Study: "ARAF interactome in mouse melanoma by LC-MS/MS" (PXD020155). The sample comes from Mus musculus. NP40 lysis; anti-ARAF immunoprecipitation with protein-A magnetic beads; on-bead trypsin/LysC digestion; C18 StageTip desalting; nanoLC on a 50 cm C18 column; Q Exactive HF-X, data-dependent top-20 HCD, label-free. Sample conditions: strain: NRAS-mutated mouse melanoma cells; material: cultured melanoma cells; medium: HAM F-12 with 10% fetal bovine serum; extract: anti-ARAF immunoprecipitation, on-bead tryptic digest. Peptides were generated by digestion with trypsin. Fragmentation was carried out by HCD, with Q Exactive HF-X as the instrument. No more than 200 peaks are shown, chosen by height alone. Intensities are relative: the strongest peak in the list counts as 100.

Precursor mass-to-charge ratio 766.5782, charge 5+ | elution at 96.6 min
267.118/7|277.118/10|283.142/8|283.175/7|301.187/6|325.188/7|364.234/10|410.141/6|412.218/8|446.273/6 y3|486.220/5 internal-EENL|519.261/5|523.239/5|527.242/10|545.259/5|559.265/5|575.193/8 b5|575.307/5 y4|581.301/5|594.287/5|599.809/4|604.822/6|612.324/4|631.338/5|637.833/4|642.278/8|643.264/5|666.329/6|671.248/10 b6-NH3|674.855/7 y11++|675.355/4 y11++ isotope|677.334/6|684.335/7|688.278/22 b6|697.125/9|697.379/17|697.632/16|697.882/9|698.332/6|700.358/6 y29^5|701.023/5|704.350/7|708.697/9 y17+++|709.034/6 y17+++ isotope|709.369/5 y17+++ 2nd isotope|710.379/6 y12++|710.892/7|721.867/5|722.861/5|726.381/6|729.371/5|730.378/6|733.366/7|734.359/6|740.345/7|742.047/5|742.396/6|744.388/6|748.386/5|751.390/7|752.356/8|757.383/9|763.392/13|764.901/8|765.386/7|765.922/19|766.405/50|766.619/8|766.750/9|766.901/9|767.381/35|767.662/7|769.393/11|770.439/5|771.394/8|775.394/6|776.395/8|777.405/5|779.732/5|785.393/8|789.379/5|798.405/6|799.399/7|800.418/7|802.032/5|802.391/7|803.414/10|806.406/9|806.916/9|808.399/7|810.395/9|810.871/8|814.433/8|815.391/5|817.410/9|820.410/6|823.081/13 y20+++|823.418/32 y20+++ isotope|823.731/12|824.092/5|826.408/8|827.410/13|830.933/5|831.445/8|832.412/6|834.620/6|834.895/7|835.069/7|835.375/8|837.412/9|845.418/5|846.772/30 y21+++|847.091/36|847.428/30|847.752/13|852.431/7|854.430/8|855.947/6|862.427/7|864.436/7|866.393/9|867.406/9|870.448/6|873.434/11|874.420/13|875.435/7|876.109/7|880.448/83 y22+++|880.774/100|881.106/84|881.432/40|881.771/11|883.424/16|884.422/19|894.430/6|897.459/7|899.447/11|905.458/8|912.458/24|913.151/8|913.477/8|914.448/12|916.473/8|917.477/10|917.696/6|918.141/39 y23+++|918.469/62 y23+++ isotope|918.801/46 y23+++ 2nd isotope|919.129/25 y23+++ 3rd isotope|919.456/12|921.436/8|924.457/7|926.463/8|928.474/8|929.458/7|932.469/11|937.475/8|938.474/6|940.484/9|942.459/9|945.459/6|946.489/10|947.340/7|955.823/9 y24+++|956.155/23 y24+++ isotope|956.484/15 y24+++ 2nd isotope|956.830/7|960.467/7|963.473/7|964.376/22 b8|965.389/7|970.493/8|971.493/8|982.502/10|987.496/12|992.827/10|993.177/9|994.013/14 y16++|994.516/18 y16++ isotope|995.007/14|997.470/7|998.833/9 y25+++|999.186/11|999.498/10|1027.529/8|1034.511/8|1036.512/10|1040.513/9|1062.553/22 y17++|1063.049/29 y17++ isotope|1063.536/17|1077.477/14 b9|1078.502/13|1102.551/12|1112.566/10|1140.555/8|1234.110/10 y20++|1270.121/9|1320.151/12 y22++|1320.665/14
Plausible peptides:
* SDEENLFEIITADEVHYYLQAATSKERTEWIK (strong)
Formula: C171H258N42O58
Share of listed intensity explained: 27%
Cleavages seen: 15 of 31
Protein's organism: Mus musculus
Precursor neutral mass: 3827.855 Da
Order not fixed by the main ion series: S1-E3, E4-N5, D13-V15, Y17-Q20, A22-T28, W30-K32